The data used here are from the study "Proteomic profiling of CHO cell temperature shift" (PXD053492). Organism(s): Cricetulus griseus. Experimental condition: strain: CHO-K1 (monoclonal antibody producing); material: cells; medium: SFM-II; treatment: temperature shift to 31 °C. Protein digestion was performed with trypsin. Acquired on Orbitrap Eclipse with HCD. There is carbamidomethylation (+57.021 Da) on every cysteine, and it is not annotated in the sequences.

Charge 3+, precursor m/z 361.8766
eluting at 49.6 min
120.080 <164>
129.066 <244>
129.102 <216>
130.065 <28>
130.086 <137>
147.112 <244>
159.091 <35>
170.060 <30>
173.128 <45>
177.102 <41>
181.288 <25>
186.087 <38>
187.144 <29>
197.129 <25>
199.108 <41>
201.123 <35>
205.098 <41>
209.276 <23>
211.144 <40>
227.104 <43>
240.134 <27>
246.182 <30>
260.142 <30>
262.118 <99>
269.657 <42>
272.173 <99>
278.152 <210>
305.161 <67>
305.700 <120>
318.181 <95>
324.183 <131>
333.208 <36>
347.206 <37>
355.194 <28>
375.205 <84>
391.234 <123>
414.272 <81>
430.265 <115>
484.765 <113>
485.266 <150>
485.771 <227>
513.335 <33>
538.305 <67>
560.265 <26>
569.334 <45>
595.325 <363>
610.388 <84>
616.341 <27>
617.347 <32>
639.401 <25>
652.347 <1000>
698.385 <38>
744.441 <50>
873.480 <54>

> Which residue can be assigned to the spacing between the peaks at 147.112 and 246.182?
The gap comes to 99.070. The residue that fits is valine (V), residue mass 99.068.

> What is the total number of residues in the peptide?
9 residues.

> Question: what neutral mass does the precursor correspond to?
Neutral mass: 1082.608 Da; formula: (m/z − 1.00728) × 3.

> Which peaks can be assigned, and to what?
147.112 is y(1) +K | 246.182 is y(2) +V | 333.208 is y(3) +S | 430.265 is y(4) +P | 616.341 is y(5) +W | 744.441 is y(6) +K | 873.480 is y(7) +E | 485.771 is y(8)++ +P | 324.183 is y(8)+++ | 211.144 is b(2) +LP | 129.102 is y(1)-H2O | 130.086 is y(1)-NH3 | 159.091 is W immonium

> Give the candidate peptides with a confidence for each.
LPEKWPSVK
Match confidence: high
Probable co-eluting peptide: AGGFLMK (2+, m/z 362.20): 129.066 is b(2) | 186.087 is b(3) | 278.152 is y(2) | 391.234 is y(3) | 538.305 is y(4) | 595.325 is y(5) | 652.347 is y(6)